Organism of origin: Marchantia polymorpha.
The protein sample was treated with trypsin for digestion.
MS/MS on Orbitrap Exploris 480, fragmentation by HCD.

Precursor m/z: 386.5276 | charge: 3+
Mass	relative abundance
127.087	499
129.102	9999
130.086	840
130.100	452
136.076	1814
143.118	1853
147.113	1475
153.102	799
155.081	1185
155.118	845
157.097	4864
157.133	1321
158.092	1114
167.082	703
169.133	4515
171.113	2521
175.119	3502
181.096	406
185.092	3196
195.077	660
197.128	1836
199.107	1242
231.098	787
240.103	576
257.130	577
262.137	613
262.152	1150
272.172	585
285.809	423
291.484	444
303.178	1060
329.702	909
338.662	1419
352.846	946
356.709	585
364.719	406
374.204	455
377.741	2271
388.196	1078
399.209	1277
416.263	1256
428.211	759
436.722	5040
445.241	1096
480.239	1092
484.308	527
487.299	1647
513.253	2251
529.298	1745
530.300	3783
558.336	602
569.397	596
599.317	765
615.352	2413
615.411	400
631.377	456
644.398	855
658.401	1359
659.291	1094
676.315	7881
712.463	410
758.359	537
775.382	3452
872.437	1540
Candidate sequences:
#1 TPSPVYNHSR 99%
PTMs: none; Formula: C50H76N16O16; Monoisotopic mass: 1156.5625 Da; Intensity explained: 40%; Bonds covered: 9 of 9; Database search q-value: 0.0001; Observed mass: 1156.561 Da; Order not fixed by the main ion series: none
Peak identities:
y(1)	175.119
y(2)	262.152
y(3)	399.209
y(4)	513.253
y(4)++	257.130
y(5)	676.315
y(5)++	338.662
y(6)	775.382
y(6)++	388.196
y(7)	872.437
y(7)++	436.722
y(7)+++	291.484
y(8)++	480.239
y(9)+++	352.846
b(2)	199.107
y(1)-NH3	158.092
y(5)-NH3	659.291
y(6)-NH3	758.359
y(7)-NH3++	428.211
b(2)-H2O	181.096
a(2)	171.113
Y immonium	136.076
Probable co-eluting peptide: KSSAAPGAALQR, charge 3, m/z 386.22; its peaks: y(2) 303.178, b(4) 374.204, y(3) 416.263, b(5) 445.241, y(4) 487.299, y(5) 558.336, b(7) 599.317